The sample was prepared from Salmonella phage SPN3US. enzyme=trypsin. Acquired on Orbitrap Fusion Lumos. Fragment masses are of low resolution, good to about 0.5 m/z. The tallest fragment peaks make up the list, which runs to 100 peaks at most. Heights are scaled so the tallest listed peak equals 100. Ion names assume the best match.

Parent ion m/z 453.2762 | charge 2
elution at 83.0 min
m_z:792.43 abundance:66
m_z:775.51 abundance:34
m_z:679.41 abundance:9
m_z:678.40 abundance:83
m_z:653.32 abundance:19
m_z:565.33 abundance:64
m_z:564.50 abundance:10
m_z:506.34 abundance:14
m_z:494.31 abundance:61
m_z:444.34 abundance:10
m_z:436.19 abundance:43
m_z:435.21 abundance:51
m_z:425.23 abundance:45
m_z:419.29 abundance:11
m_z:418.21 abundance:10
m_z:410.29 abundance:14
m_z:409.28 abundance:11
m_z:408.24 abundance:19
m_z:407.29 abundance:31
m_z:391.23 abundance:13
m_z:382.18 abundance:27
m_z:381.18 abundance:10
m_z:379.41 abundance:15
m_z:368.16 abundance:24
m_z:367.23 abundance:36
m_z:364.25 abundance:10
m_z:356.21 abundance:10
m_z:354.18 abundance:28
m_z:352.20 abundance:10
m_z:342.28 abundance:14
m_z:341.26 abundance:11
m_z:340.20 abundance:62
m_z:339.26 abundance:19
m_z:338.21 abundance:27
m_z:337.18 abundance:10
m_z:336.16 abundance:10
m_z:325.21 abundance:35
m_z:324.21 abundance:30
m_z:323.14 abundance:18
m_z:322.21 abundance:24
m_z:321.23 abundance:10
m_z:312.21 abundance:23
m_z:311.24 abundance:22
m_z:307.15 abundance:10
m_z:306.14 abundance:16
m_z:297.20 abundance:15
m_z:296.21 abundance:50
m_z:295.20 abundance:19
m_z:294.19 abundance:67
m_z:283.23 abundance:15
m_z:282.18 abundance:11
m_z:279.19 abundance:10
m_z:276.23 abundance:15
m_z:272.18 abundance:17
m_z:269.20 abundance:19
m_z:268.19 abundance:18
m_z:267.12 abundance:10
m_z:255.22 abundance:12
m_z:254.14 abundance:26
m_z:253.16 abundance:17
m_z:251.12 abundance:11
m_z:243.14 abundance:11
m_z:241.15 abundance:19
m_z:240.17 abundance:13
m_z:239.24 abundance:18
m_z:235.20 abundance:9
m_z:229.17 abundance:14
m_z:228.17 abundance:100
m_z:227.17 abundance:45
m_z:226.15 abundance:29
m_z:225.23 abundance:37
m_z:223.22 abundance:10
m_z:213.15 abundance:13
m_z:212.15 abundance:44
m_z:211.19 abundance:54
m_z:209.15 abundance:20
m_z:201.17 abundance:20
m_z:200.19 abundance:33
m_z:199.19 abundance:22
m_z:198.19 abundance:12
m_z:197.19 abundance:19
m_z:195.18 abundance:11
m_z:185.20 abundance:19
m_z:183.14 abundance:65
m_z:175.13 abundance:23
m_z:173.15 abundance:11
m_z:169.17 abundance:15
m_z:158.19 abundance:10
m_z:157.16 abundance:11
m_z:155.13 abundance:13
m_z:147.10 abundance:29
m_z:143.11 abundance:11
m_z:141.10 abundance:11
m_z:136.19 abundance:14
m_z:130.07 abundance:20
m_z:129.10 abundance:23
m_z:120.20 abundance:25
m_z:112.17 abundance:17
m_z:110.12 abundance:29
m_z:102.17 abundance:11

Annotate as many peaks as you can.
147.10,y_1
294.19,y_2
407.29,y_3
494.31,y_4
565.33,y_5
678.40,y_6
340.20,y_6 2+
792.43,y_7
228.17,b_2
341.26,b_3
129.10,y_1-H2O
324.21,b_3-NH3
200.19,a_2
444.34,p-H2O 2+
679.41,y_6 isotope

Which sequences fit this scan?
* LNLASLFK, 0.99

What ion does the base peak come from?
The ion observed at m/z 228.17 is b_2. It represents the first 2 residues (LN), charge 1+.

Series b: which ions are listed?
b2 and b3.

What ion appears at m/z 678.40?
Identity of m/z 678.40: y_6 - the last 6 residues (LASLFK), charge 1+.

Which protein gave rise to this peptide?
Putative virion structural protein 15 (SPN3US_0148, G5DEP1), residues 71 to 78.